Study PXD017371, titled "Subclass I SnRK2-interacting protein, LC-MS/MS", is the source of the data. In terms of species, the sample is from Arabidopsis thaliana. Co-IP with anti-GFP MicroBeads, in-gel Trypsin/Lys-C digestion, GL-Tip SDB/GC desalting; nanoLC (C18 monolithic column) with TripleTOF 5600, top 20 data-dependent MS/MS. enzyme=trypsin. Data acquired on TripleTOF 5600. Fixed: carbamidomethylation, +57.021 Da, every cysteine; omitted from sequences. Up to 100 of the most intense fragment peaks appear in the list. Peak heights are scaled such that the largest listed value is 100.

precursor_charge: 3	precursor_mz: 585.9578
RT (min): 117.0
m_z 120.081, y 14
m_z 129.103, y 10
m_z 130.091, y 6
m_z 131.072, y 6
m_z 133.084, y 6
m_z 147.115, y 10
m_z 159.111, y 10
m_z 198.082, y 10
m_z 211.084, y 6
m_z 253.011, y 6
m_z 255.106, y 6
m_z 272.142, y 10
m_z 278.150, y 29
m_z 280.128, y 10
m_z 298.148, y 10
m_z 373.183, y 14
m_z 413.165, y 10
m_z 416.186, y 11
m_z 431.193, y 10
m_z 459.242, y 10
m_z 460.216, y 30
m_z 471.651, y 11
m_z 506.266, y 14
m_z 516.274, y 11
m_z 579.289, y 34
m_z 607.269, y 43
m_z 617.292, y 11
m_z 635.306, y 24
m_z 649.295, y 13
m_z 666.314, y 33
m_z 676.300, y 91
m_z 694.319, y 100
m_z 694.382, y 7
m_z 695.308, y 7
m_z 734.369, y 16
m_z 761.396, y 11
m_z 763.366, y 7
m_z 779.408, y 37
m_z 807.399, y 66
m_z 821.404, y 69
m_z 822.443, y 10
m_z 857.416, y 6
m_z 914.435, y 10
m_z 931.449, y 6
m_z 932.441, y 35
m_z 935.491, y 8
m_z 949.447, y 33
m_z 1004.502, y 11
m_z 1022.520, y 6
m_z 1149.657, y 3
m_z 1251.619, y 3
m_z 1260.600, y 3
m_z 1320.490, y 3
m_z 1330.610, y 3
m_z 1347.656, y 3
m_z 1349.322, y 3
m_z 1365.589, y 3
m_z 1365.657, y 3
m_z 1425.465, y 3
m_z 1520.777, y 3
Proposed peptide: RDTSFSLQSVEDIMK, secure, 99%
Formula: C74H122N20O27S | Backbone bonds with an ion: 10 of 14 | Neutral mass: 1754.852 Da
What each peak is: immonium F (120.08), y(1)-H2O (129.10), y(1) (147.12), b(2)-NH3 (255.11), y(2) (278.15), b(3) (373.18), b(4) (460.22), y(4) (506.27), y(5)-H2O (617.29), y(5) (635.31), b(6)-H2O (676.30), b(6) (694.32), y(6) (734.37), a(7) (779.41), b(7) (807.40), y(7) (821.40), y(8)-H2O (931.45), y(8)-NH3 (932.44), y(8) (949.45), y(12)-H2O (1365.66)